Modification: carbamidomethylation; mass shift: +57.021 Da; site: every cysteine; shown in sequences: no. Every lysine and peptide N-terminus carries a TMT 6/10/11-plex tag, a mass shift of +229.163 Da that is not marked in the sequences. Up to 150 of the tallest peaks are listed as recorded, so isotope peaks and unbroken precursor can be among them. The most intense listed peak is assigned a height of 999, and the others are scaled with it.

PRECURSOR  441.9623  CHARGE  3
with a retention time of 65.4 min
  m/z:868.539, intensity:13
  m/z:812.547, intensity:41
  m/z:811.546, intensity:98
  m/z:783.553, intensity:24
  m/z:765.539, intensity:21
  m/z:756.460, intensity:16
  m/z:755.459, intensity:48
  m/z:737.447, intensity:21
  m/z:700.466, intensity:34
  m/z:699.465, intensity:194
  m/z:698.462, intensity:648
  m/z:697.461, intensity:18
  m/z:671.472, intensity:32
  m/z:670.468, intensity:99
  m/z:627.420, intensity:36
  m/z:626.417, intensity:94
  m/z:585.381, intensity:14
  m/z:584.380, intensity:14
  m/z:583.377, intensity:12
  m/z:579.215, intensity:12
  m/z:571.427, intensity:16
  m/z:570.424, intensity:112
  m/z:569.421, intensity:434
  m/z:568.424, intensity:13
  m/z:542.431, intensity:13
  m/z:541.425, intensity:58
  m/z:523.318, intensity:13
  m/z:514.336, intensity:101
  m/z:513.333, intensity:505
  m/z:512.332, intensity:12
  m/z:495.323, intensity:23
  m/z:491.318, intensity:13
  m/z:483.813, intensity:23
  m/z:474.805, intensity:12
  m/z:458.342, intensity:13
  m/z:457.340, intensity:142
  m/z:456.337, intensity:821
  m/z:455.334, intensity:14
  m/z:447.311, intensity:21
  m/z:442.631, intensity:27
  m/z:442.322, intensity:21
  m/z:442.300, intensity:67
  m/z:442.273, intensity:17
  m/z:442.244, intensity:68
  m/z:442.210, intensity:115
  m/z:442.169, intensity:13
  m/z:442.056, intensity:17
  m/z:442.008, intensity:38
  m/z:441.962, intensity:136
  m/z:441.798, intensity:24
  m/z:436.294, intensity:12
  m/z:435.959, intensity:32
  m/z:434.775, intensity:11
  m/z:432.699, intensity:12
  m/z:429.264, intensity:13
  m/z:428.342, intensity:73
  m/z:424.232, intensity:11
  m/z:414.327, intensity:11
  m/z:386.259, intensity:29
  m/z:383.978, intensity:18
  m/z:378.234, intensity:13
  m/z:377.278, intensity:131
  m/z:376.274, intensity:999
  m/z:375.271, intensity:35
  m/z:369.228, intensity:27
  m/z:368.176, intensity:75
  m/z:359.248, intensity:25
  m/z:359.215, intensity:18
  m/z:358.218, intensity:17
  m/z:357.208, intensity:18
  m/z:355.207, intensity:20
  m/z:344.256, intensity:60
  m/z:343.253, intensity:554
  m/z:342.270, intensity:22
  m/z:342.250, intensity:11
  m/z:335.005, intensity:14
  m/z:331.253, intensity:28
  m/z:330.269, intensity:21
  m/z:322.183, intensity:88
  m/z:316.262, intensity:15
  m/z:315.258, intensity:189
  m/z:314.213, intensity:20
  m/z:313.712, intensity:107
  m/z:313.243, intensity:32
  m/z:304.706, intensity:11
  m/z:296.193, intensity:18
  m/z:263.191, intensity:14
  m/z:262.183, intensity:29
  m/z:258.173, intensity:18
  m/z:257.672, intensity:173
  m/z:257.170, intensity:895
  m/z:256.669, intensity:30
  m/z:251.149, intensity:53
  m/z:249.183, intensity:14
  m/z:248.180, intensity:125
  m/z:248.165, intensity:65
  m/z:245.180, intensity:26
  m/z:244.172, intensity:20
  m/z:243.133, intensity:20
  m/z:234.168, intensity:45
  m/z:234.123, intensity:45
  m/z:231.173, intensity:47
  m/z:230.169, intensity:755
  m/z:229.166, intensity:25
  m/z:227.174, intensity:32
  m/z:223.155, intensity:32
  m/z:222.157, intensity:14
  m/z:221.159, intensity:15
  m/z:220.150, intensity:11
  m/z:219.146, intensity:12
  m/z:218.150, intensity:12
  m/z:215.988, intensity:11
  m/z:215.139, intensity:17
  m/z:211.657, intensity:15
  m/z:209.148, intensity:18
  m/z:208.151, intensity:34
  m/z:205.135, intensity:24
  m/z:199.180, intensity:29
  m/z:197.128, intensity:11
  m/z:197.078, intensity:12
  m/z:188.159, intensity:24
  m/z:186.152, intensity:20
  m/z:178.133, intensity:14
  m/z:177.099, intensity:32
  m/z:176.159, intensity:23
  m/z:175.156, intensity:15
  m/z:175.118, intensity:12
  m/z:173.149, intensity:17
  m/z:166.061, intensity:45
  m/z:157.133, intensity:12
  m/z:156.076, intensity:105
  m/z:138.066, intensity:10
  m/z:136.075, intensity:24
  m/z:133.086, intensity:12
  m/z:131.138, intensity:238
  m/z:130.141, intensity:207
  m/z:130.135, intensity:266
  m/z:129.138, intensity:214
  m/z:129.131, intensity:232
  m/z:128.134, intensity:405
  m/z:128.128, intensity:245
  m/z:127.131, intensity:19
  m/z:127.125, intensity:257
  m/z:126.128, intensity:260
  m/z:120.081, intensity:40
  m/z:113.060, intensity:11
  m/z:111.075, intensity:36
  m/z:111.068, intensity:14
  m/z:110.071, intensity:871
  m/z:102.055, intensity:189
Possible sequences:
* IIIELHK (high)
Mods: only the fixed ones
Elemental formula: C57[13C]8H112N12[15N]2O14
Calculated mass: 1322.8692 Da
Matched intensity: 84%
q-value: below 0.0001
Observed mass: 1322.865 Da
Identified fragments:
| m/z | ion |
|---|---|
| 376.274 | y1 |
| 513.333 | y2 |
| 257.170 | y2(2+) |
| 626.417 | y3 |
| 313.712 | y3(2+) |
| 755.459 | y4 |
| 378.234 | y4(2+) |
| 868.539 | y5 |
| 434.775 | y5(2+) |
| 491.318 | y6(2+) |
| 343.253 | b1 |
| 456.337 | b2 |
| 569.421 | b3 |
| 698.462 | b4 |
| 811.546 | b5 |
| 474.805 | b6(2+) |
| 359.248 | y1-17 |
| 495.323 | y2-18 |
| 737.447 | y4-18 |
| 369.228 | y4-18(2+) |
| 315.258 | a1 |
| 428.342 | a2 |
| 541.425 | a3 |
| 670.468 | a4 |
| 783.553 | a5 |
| 435.959 | precursor-18(3+) |
| 441.962 | precursor(3+) |
| 199.180 | int. II-28 |
| 215.139 | int. IE-28 |
| 223.155 | int. LH-28 |
| 227.174 | int. II |
| 243.133 | int. IE |
| 251.149 | int. LH |
| 102.055 | imm(E) |
| 110.071 | imm(H) |
| 230.169 | whole tag |
| 126.128 | reporter ion |
| 127.125 | reporter ion |
| 127.131 | reporter ion |
| 128.128 | reporter ion |
| 128.134 | reporter ion |
| 129.131 | reporter ion |
| 129.138 | reporter ion |
| 130.135 | reporter ion |
| 130.141 | reporter ion |
| 131.138 | reporter ion |
| 111.075 | imm(H)+i |
| 231.173 | whole tag+i |
| 257.672 | y2(2+)+i |
| 258.173 | y2(2+)+2i |
| 314.213 | y3(2+)+i |
| 316.262 | a1+i |
| 344.256 | b1+i |
| 377.278 | y1+i |
| 436.294 | precursor-18(3+)+i |
| 457.340 | b2+i |
| 458.342 | b2+2i |
| 514.336 | y2+i |
| 542.431 | a3+i |
| 570.424 | b3+i |
| 571.427 | b3+2i |
| 627.420 | y3+i |
| 671.472 | a4+i |
| 699.465 | b4+i |
| 700.466 | b4+2i |
| 756.460 | y4+i |
| 812.547 | b5+i |

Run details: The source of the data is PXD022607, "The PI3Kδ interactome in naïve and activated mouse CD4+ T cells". This one is from Mus musculus. The peptides result from digestion with trypsin. For these measurements the instrument was Q Exactive Plus and fragmentation was done by HCD.